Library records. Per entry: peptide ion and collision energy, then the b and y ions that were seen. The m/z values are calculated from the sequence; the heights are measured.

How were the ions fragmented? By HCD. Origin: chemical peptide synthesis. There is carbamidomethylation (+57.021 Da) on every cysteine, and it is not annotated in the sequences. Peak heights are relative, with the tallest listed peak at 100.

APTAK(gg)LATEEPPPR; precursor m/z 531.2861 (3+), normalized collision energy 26
169.097 6 b_2
175.119 1 y_1
233.642 36 y_4^2+
270.145 3 b_3
272.172 4 y_2
341.182 2 b_4
348.706 1 b_6^2+
369.224 14 y_3
384.224 2 b_7^2+
413.209 2 y_7^2+
434.748 3 b_8^2+
466.277 100 y_4
499.269 5 b_9^2+
505.269 1 y_9^2+
563.791 8 b_10^2+
583.320 4 b_5
595.320 17 y_5
626.338 5 y_10^2+
661.857 3 y_11^2+
696.404 7 b_6
712.381 9 y_12^2+
724.362 13 y_6
760.907 3 y_13^2+
767.441 9 b_7
825.410 10 y_7
868.489 6 b_8
896.447 5 y_8
997.531 5 b_9
1009.531 2 y_9
1126.574 7 b_10

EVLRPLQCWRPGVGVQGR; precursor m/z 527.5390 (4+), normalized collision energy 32
175.119 5 y_1
180.603 2 y_3^2+
229.118 4 b_2
232.140 9 y_2
298.182 1 b_5^2+
360.199 37 y_3
385.219 2 y_8^2+
424.552 1 y_11^3+
459.267 4 y_4
463.270 7 y_9^2+
516.289 18 y_5
537.284 6 y_14^3+
556.310 33 y_10^2+
589.318 39 y_15^3+
627.013 97 y_16^3+
636.325 100 y_11^2+
660.035 8 y_17^3+
672.379 2 y_7
700.354 31 y_12^2+
756.896 5 y_13^2+
769.432 9 y_8
805.423 12 y_14^2+
824.941 2 b_14^2+

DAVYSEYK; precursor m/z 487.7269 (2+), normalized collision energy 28
147.113 7 y_1
187.071 92 b_2
286.140 26 b_3
310.176 36 y_2
345.161 3 y_5^2+
394.695 9 y_6^2+
439.219 6 y_3
449.203 1 b_4
526.251 39 y_4
689.314 100 y_5
788.383 42 y_6

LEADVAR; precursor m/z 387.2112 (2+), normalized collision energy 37
175.119 86 y_1
243.134 19 b_2
246.156 19 y_2
345.224 100 y_3
460.251 21 y_4
531.289 75 y_5
660.331 46 y_6

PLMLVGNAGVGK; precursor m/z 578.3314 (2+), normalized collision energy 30
147.113 5 y_1
204.134 18 y_2
211.144 97 b_2
303.203 5 y_3
342.185 56 b_3
360.224 14 y_4
431.261 10 y_5
455.269 31 b_4
545.304 8 y_6
554.337 9 b_5
602.326 72 y_7
611.359 2 b_6
701.394 72 y_8
796.439 3 b_8
814.478 59 y_9
853.460 2 b_9
945.519 100 y_10
1058.603 24 y_11

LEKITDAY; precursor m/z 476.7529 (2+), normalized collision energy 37
182.081 100 y_1
243.134 11 b_2
253.118 14 y_2
350.697 2 b_6^2+
368.145 2 y_3
371.229 17 b_3
469.193 2 y_4
484.313 11 b_4
585.361 5 b_5
700.388 8 b_6
710.372 10 y_6
771.425 3 b_7
839.415 4 y_7

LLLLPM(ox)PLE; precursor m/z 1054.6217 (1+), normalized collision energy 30
227.175 38 b_2
261.145 3 y_2
340.259 48 b_3
358.197 96 y_3
453.344 5 b_4
505.233 8 y_4
550.396 5 b_5
602.285 100 y_5
697.432 7 b_6
715.370 9 y_6
907.569 3 b_8

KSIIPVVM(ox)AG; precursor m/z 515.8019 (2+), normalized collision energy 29
147.076 47 y_2
216.134 5 b_2
270.181 3 b_5^2+
294.112 61 y_3
319.715 3 b_6^2+
329.218 11 b_3
369.250 25 b_7^2+
393.180 25 y_4
442.302 100 b_4
442.767 43 b_8^2+
478.286 2 b_9^2+
492.249 2 y_5
539.355 6 b_5
589.301 99 y_6
638.424 59 b_6
702.385 4 y_7
737.492 90 b_7
884.527 36 b_8

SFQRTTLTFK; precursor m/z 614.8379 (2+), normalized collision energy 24
147.113 94 y_1
235.108 11 b_2
294.181 100 y_2
361.185 2 b_6^2+
363.166 3 b_3
395.229 51 y_3
417.727 3 b_7^2+
468.251 16 b_8^2+
497.788 12 y_8^2+
508.313 10 y_4
519.267 9 b_4
541.785 6 b_9^2+
571.322 11 y_9^2+
609.361 5 y_5
620.315 6 b_5
710.408 9 y_6
721.363 12 b_6
834.447 44 b_7
866.509 5 y_7
935.495 80 b_8
994.568 7 y_8
1082.563 73 b_9

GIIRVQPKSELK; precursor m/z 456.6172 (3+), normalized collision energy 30
147.113 40 y_1
171.113 18 b_2
220.653 3 b_4^2+
260.197 55 y_2
270.187 3 b_5^2+
334.216 9 b_6^2+
351.213 14 y_6^2+
382.742 4 b_7^2+
440.298 12 b_4
476.271 30 y_4
490.306 8 b_9^2+
539.366 15 b_5
542.827 13 y_9^2+
554.827 39 b_10^2+
599.369 100 y_10^2+
604.366 10 y_5
611.369 9 b_11^2+
655.911 3 y_11^2+
667.425 71 b_6
701.419 40 y_6
892.573 6 b_8

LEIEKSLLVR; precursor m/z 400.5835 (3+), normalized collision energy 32
175.119 63 y_1
243.134 33 b_2
274.187 16 y_2
358.245 11 y_6^2+
387.271 30 y_3
422.766 9 y_7^2+
479.308 7 y_8^2+
500.355 27 y_4
513.316 5 b_9^2+
543.830 5 y_9^2+
587.388 100 y_5
715.482 55 y_6
844.525 54 y_7

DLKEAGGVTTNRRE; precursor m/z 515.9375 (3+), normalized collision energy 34
229.118 2 b_2
466.749 3 y_8^2+
486.256 3 b_4
495.260 14 y_9^2+
530.778 57 y_10^2+
557.293 2 b_5
595.300 100 y_11^2+
659.347 45 y_12^2+

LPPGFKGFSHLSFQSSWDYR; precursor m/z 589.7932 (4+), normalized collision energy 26
175.119 9 y_1
211.144 57 b_2
320.148 9 y_4^2+
338.182 90 y_2
363.664 10 y_5^2+
407.180 2 y_6^2+
453.209 59 y_3
512.287 3 b_5
515.273 14 b_14^3+
534.785 16 b_10^2+
544.284 9 b_15^3+
573.295 2 b_16^3+
591.327 2 b_11^2+
634.843 12 b_12^2+
639.289 100 y_4
708.377 16 b_13^2+
716.010 88 y_18^3+
726.321 50 y_5
748.360 33 y_19^3+
772.406 31 b_14^2+
813.353 74 y_6
815.922 10 b_15^2+
859.438 16 b_16^2+
941.411 9 y_7
952.478 29 b_17^2+
1088.480 5 y_8
1175.512 10 y_9

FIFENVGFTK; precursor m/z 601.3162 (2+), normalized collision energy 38
147.113 21 y_1
248.160 48 y_2
261.160 42 b_2
395.229 33 y_3
408.228 3 b_3
452.250 100 y_4
537.271 1 b_4
551.319 38 y_5
665.362 44 y_6
794.404 34 y_7
941.473 81 y_8
1054.557 6 y_9